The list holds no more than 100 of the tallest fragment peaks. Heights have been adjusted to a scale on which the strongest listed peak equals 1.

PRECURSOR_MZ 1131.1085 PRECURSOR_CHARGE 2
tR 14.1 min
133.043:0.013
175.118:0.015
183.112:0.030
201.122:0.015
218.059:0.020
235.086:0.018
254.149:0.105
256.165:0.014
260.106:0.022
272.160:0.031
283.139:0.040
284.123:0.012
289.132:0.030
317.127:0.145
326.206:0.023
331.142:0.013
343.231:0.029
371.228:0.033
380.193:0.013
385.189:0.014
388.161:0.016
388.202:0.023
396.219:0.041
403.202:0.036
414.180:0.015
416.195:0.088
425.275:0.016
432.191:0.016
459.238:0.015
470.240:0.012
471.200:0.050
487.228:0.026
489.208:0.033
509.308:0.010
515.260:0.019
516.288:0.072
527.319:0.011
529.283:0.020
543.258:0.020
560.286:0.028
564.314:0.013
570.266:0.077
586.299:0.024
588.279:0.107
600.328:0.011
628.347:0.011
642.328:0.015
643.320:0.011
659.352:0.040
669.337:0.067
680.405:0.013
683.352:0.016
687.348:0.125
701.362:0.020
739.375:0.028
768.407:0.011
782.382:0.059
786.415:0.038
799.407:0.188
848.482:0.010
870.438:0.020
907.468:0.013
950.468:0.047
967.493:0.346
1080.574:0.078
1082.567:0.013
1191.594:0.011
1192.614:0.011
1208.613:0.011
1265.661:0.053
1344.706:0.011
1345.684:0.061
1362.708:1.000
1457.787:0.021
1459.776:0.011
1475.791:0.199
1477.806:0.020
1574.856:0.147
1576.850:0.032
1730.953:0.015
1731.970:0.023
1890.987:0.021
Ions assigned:
C(cam) immonium: 133.043
y1: 175.118
b2-H2O: 183.112
b2: 201.122
internal C[Carbamidomethyl]G: 218.059
b3-H2O: 254.149
internal GVV: 256.165
internal VC[Carbamidomethyl]: 260.106
b3: 272.160
internal PGQ: 283.139
internal PGE: 284.123
internal VC[Carbamidomethyl]G: 317.127
internal AVC[Carbamidomethyl]: 331.142
a4: 343.231
b4: 371.228
internal AVC[Carbamidomethyl]G: 388.161
y4: 403.202
internal VC[Carbamidomethyl]GV: 416.195
internal TAVC[Carbamidomethyl]: 432.191
y5: 516.288
a6: 560.286
internal PGQLPA: 564.314
b6-H2O: 570.266
b6: 588.279
a7: 659.352
b7-H2O: 669.337
b7: 687.348
b8-H2O: 768.407
y8-NH3: 782.382
b8: 786.415
y8: 799.407
y9: 870.438
y10-NH3: 950.468
y10: 967.493
y11: 1080.574
y12-NH3: 1191.594
y13: 1265.661
y14-H2O: 1344.706
y14-NH3: 1345.684
y14: 1362.708
y15-H2O: 1457.787
y15: 1475.791
y16: 1574.856
y18: 1730.953
y18 M+1: 1731.970
y19: 1890.987
Peptide call: VTAVC[Carbamidomethyl]GVVLPGQLPAPGELGGNR (secure)
Mods: carbamidomethylation on C5 | Molecular formula: C98H165N29O30S | Calculated mass: 2260.1998 Da | Intensity explained: 84% | Backbone bonds with an ion: 16 of 22 | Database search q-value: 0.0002 | Precursor neutral mass: 2260.202 Da | Residues whose order the peaks leave open: V1-T2, G11-Q12, P16-E18, G20-N22

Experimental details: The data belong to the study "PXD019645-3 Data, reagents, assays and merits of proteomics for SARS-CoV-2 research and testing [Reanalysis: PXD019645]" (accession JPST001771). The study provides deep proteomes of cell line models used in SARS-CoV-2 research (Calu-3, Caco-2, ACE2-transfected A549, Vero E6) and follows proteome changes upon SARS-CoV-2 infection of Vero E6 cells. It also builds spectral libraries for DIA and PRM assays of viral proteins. Experimental condition: material: cells. The digestion used trypsin. Mass spectrometer used: Orbitrap Fusion Lumos.